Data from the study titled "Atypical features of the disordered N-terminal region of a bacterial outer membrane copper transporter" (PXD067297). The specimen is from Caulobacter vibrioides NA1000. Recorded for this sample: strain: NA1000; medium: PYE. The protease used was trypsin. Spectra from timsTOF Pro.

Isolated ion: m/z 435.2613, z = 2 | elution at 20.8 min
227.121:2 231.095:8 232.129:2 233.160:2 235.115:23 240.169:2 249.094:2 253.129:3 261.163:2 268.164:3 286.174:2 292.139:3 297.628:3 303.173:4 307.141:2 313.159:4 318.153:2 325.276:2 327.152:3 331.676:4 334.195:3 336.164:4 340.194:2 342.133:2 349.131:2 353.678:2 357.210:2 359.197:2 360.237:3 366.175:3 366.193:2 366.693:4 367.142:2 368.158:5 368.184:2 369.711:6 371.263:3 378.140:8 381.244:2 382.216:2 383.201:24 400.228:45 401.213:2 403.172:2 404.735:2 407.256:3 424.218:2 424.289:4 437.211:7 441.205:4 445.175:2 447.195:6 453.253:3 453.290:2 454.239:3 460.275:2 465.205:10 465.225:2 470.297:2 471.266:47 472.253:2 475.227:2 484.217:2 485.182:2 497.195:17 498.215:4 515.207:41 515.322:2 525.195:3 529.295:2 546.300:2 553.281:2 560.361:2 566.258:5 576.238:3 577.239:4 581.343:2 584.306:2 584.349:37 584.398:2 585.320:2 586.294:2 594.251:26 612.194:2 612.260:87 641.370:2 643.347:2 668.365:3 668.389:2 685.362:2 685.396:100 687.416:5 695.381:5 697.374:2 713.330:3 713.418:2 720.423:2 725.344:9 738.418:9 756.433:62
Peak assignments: {"303.17": "y2 +QR", "400.23": "y3 +P", "471.27": "y4 +A", "584.35": "y5 +L", "685.40": "y6 +T", "756.43": "y7 +A", "286.17": "b3 +IAT", "470.30": "b5 +LA", "382.22": "y3-H2O", "383.20": "y3-NH3", "453.25": "y4-H2O", "454.24": "y4-NH3", "668.37": "y6-NH3", "334.20": "y6-H2O^2", "738.42": "y7-H2O", "369.71": "y7-H2O^2", "268.16": "b3-H2O", "381.24": "b4-H2O", "357.21": "internal ATLA"}
First choice: IATLAPQR (0.99)
Molecular formula: C38H68N12O11 | Calculated mass: 868.5131 Da | Error: -5.7 ppm | Matched intensity: 46% | Protein: Glucose-6-phosphate isomerase (pgi, B8GY92) | Residues: 448-455 | Species: Caulobacter vibrioides | Measured neutral mass: 868.508 Da | Cleavage: one end was not made by the enzyme